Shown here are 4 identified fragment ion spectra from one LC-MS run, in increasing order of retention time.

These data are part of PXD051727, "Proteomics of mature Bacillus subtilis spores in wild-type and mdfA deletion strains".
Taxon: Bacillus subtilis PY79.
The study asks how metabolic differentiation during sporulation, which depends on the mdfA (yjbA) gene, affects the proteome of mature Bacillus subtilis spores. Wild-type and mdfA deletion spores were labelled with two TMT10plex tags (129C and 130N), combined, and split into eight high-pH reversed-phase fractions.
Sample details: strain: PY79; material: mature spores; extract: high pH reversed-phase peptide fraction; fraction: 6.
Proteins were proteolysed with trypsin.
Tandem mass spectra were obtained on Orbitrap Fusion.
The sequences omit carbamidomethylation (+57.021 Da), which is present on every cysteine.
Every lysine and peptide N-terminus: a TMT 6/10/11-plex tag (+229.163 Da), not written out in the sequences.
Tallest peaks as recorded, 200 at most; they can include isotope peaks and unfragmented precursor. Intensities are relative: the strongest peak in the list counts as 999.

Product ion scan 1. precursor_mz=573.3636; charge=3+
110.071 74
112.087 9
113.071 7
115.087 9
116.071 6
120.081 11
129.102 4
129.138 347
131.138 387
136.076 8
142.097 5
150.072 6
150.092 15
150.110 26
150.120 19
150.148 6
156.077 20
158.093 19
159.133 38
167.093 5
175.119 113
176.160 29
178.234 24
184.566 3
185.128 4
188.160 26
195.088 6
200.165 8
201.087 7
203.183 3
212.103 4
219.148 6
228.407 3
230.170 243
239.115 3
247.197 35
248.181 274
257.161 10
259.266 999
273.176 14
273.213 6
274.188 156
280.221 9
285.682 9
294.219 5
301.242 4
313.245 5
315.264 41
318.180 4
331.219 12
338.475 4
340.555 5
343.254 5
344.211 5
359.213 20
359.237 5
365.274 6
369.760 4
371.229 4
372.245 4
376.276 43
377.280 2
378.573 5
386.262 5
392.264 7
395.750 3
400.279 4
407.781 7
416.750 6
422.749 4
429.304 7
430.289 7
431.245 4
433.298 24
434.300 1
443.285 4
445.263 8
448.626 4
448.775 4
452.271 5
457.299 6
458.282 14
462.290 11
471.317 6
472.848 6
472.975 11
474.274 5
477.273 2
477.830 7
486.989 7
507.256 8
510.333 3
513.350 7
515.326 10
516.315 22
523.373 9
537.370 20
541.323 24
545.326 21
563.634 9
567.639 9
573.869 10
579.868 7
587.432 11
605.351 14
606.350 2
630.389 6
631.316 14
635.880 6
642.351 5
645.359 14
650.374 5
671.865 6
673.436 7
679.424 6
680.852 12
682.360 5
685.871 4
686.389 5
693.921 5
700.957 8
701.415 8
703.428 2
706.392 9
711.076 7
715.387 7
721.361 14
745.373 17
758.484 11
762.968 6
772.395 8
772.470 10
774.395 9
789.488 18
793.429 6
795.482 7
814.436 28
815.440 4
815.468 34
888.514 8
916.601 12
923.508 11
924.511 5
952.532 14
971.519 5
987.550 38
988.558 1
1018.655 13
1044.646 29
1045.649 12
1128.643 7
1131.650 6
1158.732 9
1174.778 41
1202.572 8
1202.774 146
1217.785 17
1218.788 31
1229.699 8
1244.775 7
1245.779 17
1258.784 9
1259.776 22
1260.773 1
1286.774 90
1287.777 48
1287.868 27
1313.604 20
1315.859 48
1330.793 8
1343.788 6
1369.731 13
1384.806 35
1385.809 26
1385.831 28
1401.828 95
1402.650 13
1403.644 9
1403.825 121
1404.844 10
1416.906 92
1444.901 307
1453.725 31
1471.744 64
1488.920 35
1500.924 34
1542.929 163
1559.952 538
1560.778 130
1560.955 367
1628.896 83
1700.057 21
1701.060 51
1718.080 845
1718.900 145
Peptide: KKEEIEVR
ID confidence: 90%
Lower-ranked matches: none
PTMs: only the fixed ones | Elemental formula: C68[13C]12H139N16[15N]3O21 | Calculated mass: 1717.0707 Da | Neutral mass: 1717.069 Da
Fragment annotation: 112.087 -> imm(R-NH3); 129.138 -> tag reporter; 131.138 -> tag reporter; 158.093 -> y1-NH3; 175.119 -> y1; 230.170 -> tag ion; 257.161 -> y2-NH3; 274.188 -> y2; 294.219 -> b1^2+; 472.848 -> b2^2+; 516.315 -> y4; 537.370 -> b3^2+; 587.432 -> b1; 645.359 -> y5; 774.395 -> y6; 1131.650 -> y7; 1174.778 -> a4; 1202.774 -> b4; 1287.868 -> a5; 1315.859 -> b5; 1416.906 -> a6; 1444.901 -> b6; 1718.080 -> prec

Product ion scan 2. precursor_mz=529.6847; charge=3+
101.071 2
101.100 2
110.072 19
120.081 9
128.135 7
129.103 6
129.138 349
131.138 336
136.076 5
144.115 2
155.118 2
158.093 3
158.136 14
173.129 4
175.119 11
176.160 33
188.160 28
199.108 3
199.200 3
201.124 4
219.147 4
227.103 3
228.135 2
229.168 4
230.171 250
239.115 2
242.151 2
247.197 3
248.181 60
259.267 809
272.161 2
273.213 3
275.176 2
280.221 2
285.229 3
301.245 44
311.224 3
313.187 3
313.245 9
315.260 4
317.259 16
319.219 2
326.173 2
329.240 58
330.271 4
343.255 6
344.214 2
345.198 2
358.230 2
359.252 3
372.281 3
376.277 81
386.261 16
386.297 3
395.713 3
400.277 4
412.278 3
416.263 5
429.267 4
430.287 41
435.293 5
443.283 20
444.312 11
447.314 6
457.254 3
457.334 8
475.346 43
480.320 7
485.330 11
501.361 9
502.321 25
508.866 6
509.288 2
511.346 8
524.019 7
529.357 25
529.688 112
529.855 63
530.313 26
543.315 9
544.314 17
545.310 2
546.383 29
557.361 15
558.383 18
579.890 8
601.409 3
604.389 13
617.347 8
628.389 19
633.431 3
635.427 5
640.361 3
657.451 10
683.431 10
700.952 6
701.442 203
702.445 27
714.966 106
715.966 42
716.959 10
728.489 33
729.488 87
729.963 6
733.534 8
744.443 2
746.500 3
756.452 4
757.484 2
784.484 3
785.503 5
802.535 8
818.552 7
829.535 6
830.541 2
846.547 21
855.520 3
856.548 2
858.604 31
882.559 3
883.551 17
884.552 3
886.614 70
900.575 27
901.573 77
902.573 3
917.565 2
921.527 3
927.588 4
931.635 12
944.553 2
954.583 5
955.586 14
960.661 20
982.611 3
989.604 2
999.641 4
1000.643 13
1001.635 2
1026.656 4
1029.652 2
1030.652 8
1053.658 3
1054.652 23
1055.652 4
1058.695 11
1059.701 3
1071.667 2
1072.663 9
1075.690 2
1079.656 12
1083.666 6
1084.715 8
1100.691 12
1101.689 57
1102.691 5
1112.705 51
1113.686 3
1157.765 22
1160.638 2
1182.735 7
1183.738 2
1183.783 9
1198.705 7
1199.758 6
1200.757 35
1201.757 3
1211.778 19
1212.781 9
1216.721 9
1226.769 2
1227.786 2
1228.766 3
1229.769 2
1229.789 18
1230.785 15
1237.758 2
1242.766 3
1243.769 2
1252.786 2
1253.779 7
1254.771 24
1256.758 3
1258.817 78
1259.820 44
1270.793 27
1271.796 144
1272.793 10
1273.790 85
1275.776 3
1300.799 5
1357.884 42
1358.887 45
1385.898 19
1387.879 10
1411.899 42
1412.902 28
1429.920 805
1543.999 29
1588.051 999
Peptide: VTVKPEVK
ID confidence: 90%
Lower-ranked matches: none
PTMs: only the fixed ones | Elemental formula: C65[13C]12H134N13[15N]3O18 | Calculated mass: 1586.0376 Da | Neutral mass: 1586.032 Da
Fragment annotation: 128.135 -> tag reporter; 129.138 -> tag reporter; 131.138 -> tag reporter; 230.171 -> tag ion; 301.245 -> a1; 329.240 -> b1; 359.252 -> y1-NH3; 376.277 -> y1; 412.278 -> b2-H2O; 430.287 -> b2; 435.293 -> b4-NH3^2+; 457.334 -> y2-H2O; 475.346 -> y2; 501.361 -> a3; 511.346 -> b3-H2O; 529.688 -> prec^3+; 604.389 -> y3; 683.431 -> y4-H2O; 701.442 -> y4; 702.445 -> y4 isotope; 886.614 -> b4; 1058.695 -> y5; 1059.701 -> y5 isotope; 1084.715 -> a6; 1112.705 -> b6; 1157.765 -> y6; 1183.783 -> a7; 1211.778 -> b7; 1212.781 -> b7 isotope; 1258.817 -> y7; 1259.820 -> y7 isotope

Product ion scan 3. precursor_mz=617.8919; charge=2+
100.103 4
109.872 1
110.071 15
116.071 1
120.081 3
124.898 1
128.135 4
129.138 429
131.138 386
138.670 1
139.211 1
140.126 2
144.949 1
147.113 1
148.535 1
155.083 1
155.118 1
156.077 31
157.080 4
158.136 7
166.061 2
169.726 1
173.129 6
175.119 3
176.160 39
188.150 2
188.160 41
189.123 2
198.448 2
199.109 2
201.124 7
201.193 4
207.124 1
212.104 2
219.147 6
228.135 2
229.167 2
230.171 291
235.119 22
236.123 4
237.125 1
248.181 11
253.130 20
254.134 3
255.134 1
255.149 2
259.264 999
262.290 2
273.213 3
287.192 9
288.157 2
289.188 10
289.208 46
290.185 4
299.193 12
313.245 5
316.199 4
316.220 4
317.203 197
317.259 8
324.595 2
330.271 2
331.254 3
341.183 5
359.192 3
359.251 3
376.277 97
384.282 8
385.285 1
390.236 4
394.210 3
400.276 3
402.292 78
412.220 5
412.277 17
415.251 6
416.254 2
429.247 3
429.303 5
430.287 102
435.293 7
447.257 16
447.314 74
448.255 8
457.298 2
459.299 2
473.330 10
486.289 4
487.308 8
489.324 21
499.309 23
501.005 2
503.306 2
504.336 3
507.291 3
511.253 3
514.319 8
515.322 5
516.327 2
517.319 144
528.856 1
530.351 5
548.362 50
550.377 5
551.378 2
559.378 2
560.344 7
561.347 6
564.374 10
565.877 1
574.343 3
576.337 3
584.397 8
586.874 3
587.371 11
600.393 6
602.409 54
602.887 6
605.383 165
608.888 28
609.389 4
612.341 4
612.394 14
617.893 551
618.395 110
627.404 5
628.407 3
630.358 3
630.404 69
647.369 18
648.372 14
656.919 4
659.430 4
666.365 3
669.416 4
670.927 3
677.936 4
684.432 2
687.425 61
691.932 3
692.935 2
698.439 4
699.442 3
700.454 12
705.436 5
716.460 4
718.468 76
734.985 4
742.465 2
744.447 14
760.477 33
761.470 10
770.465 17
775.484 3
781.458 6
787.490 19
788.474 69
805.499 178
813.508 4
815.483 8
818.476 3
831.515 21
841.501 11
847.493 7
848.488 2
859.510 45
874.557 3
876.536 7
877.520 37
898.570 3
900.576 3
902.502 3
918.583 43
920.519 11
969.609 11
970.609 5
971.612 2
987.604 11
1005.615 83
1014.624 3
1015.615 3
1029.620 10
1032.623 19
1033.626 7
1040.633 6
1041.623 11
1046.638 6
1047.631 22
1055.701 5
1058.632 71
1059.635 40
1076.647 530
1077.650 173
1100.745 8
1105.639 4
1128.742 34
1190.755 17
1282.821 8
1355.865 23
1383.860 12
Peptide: SISLGTAK
ID confidence: 99%
Lower-ranked matches: none
PTMs: only the fixed ones | Elemental formula: C49[13C]8H101N11[15N]2O16 | Calculated mass: 1233.7698 Da | Neutral mass: 1233.769 Da
Fragment annotation: 128.135 -> tag reporter; 129.138 -> tag reporter; 131.138 -> tag reporter; 230.171 -> tag ion; 289.208 -> a1; 317.203 -> b1; 359.192 -> int(SLGT); 359.251 -> y1-NH3; 376.277 -> y1; 402.292 -> a2; 412.277 -> b2-H2O; 429.303 -> y2-H2O; 430.287 -> b2; 447.314 -> y2; 489.324 -> a3; 499.309 -> b3-H2O; 517.319 -> b3; 530.351 -> y3-H2O; 548.362 -> y3; 587.371 -> y4-H2O; 602.409 -> a4; 605.383 -> y4; 608.888 -> prec-H2O^2+; 609.389 -> prec-H2O^2+ isotope; 612.394 -> b4-H2O; 617.893 -> prec^2+; 618.395 -> prec^2+ isotope; 630.404 -> b4; 659.430 -> a5; 669.416 -> b5-H2O; 687.425 -> b5; 700.454 -> y5-H2O; 718.468 -> y5; 760.477 -> a6; 770.465 -> b6-H2O; 787.490 -> y6-H2O; 788.474 -> b6; 805.499 -> y6; 831.515 -> a7; 841.501 -> b7-H2O; 859.510 -> b7; 900.576 -> y7-H2O; 918.583 -> y7

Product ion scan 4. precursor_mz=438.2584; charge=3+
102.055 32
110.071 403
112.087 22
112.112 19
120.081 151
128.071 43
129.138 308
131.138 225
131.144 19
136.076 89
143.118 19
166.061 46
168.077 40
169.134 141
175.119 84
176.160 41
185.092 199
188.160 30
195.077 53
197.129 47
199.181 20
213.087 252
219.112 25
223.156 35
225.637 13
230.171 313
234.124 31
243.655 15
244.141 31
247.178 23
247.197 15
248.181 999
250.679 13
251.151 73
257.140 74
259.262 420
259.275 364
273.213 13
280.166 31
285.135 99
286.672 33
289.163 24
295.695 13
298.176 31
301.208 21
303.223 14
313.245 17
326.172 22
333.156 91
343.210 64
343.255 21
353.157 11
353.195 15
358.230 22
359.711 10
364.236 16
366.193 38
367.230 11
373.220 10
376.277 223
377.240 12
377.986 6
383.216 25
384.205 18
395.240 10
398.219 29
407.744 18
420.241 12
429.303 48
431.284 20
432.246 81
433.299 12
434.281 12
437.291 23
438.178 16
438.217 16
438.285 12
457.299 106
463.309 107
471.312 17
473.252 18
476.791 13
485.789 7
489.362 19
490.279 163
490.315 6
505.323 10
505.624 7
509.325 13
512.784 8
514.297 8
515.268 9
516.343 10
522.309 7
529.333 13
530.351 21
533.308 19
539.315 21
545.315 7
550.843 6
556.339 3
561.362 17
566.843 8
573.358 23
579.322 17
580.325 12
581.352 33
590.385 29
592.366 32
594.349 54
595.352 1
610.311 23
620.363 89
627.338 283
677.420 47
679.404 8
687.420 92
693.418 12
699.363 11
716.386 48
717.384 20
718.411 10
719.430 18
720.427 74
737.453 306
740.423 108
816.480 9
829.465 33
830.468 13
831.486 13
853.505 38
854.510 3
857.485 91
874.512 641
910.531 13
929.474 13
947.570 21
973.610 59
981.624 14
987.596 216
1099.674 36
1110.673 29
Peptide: NIYVMSK
ID confidence: 85%
Lower-ranked matches: anything else - 15%
PTMs: only the fixed ones | Elemental formula: C54[13C]8H103N11[15N]2O15S | Calculated mass: 1311.7626 Da | Neutral mass: 1311.753 Da
Fragment annotation: 129.138 -> tag reporter; 131.138 -> tag reporter; 131.144 -> tag reporter; 136.076 -> imm(Y); 223.156 -> y2-H2O^2+; 230.171 -> tag ion; 289.163 -> y3-NH3^2+; 376.277 -> y1; 429.303 -> a2; 457.299 -> b2; 463.309 -> y2; 592.366 -> a3; 594.349 -> y3; 595.352 -> y3 isotope; 620.363 -> b3; 693.418 -> y4; 719.430 -> b4